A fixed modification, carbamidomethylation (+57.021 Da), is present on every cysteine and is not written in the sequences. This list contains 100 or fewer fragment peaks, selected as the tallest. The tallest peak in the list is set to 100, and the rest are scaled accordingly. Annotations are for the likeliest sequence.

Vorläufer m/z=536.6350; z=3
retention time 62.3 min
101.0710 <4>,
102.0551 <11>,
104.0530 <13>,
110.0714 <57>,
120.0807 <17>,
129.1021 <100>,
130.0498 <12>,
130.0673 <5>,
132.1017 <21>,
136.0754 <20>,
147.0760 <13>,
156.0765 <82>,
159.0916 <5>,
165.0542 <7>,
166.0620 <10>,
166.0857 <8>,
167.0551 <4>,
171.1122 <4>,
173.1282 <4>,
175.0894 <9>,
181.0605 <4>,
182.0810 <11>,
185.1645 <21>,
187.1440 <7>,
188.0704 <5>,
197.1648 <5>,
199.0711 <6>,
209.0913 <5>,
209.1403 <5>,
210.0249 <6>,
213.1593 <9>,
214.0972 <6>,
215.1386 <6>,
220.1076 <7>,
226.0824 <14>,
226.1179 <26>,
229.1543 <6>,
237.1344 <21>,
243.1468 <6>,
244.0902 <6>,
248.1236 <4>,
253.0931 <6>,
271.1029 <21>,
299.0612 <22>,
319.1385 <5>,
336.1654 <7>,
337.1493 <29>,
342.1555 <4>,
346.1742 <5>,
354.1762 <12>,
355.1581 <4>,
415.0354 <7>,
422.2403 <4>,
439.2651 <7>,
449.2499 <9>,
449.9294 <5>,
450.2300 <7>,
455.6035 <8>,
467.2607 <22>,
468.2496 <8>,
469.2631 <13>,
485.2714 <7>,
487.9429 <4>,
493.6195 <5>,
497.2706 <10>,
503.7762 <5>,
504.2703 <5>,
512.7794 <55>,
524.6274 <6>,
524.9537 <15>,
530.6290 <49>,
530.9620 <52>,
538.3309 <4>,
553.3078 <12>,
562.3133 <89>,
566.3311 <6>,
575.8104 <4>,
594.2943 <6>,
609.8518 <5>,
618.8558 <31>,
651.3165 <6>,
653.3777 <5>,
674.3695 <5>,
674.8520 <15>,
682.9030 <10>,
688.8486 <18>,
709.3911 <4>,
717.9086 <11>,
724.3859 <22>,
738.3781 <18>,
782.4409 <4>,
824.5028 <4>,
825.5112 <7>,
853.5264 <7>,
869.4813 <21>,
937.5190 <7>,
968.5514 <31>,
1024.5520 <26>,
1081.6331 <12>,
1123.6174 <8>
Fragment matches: 156.0765 = y1, 271.1029 = y2, 497.2706 = y4, 653.3777 = y5, 937.5190 = y8, 469.2631 = y8(2+), 1024.5520 = y9, 512.7794 = y9(2+), 1123.6174 = y10, 562.3133 = y10(2+), 618.8558 = y11(2+), 682.9030 = y12(2+), 455.6035 = y12(3+), 493.6195 = y13(3+), 244.0902 = b2, 485.2714 = b4, 253.0931 = y2-H2O, 503.7762 = y9-H2O(2+), 504.2703 = y9-NH3(2+), 553.3078 = y10-H2O(2+), 609.8518 = y11-H2O(2+), 226.0824 = b2-H2O, 354.1762 = b3-H2O, 355.1581 = b3-NH3, 467.2607 = b4-H2O, 566.3311 = b5-H2O, 717.9086 = b13-H2O(2+), 102.0551 = a1, 530.6290 = precursor-H2O(3+), 530.9620 = precursor-NH3(3+), 185.1645 = internal-IV-CO, 213.1593 = internal-IV, 243.1468 = internal-NK, 110.0714 = imm(H)
Assignment: ENKIVSGNLRILDH (0.99)
Mods: none
Calculated monoisotopic mass: 1606.8791 Da
Precursor mass error: +2.5 ppm
Cleavages seen: 10 of 13
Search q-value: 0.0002

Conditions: Material from Homo sapiens was analysed. Experimental condition: material: prefrontal cortex, sarkosyl-insoluble filament extract; clinical group: FTLD-TDP type C; extract: sarkosyl-insoluble, chymotrypsin digest; fraction: 4. The digest was prepared with chymotrypsin. Peptides were fragmented with HCD and the spectra were recorded on Q Exactive Plus.